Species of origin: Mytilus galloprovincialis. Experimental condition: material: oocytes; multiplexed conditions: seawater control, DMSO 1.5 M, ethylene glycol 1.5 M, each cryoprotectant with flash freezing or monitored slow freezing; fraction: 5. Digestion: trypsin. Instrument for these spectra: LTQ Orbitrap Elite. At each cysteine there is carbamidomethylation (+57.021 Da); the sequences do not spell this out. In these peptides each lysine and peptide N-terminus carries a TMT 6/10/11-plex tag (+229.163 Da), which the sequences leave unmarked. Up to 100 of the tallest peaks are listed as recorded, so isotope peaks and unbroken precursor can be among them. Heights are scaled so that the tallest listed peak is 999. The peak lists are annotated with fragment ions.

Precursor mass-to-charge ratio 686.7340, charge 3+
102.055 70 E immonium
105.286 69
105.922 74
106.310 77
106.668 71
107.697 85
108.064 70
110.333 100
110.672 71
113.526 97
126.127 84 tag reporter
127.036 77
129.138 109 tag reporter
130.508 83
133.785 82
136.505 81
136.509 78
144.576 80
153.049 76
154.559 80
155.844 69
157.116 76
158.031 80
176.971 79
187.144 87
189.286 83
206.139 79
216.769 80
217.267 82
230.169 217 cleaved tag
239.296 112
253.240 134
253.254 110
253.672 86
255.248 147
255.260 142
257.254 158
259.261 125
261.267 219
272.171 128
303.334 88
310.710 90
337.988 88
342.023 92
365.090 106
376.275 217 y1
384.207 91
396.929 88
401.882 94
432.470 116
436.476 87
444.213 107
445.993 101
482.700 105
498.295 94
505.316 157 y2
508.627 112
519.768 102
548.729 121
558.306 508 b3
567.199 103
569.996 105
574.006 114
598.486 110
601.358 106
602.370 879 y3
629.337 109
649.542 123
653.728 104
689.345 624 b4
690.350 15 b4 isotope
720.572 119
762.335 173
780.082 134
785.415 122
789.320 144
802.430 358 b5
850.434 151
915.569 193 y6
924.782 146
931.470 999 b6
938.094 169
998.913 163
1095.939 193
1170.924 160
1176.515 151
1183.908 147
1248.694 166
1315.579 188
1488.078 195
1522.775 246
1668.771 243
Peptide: DNVMIEVLTIVPEK, 99%
Molecular formula: C87[13C]8H162N18[15N]2O27S
Precursor mass error: -2.3 ppm
Bonds covered: 8 of 13
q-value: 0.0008
Protein's organism: Mytilus galloprovincialis
Order not fixed by the main ion series: D1-V3, V7-L8, T9-V11